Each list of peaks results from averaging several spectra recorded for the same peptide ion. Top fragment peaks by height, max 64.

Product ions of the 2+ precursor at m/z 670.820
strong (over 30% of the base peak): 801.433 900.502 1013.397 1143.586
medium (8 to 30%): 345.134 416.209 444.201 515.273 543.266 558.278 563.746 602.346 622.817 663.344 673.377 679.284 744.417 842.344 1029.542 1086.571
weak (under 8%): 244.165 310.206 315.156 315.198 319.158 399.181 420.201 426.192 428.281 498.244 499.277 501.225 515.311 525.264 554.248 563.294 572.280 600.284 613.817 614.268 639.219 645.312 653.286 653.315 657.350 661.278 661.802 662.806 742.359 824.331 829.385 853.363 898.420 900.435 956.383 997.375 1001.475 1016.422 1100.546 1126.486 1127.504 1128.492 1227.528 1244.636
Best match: LTIGNYN[Deamidated]GSTDGK
Estimated probability: 0.99
Other candidates: none close
Chemical formula: C56H89N15O23; Order taken from the database: N7-S9, D11-K13
Annotated peaks:
310.206  b3-H2O
319.158  y3
420.201  y4
499.277  b5
563.746  y11++
614.268  y12++
645.312  b6-NH3
661.278  y7-H2O
661.802  prec-H2O++
679.284  y7
824.331  y8-H2O
842.344  y8
956.383  y9
1013.397  y10
1126.486  y11
1127.504  y11 isotope
1128.492  y11 2nd isotope
1227.528  y12

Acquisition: Organism(s): Zea mays. These are CID spectra.